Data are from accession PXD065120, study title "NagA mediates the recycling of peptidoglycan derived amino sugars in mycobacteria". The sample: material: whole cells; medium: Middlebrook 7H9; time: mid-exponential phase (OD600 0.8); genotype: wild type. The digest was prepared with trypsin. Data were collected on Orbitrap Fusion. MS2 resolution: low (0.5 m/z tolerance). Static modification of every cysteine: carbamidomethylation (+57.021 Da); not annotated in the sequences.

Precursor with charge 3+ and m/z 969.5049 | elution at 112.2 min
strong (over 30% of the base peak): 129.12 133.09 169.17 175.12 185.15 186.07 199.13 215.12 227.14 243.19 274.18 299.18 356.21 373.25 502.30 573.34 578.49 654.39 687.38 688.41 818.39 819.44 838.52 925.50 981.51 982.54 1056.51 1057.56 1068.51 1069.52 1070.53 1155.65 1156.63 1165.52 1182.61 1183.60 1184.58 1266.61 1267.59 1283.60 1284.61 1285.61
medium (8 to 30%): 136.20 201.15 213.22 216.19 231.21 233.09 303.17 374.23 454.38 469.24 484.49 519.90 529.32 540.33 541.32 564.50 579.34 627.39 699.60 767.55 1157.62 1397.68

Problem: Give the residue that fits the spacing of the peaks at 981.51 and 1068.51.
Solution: The spacing of 87.00 matches serine (S), whose residue mass is 87.03.

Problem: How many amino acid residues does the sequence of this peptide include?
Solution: 26 residues.

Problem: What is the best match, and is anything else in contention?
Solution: LGKPEELASMVIELITNSYMNAEVVR
P(correct): 99%
Also possible: nothing close

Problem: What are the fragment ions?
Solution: y1 = 175.12; y2 = 274.18; y3 = 373.25; y4 = 502.30; y5 = 573.34; y6 = 687.38; y7 = 818.39; y8 = 981.51; y9 = 1068.51; y10 = 1182.61; y11 = 1283.60; b3 = 299.18; b6 = 654.39; b7 = 767.55; b8 = 838.52; b9 = 925.50; b10 = 1056.51; b11 = 1155.65; b11(2+) = 578.49; b13(2+) = 699.60; b9-H2O(2+) = 454.38; b10-H2O(2+) = 519.90; b13 or y25(2+) = 1397.68; imm. Y = 136.20; y8 M+1 = 982.54; y10 M+1 = 1183.60

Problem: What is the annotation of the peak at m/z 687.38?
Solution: The signal at m/z 687.38 is annotated y6: the last 6 residues (NAEVVR), charge 1+.

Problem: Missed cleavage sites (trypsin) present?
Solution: It has none.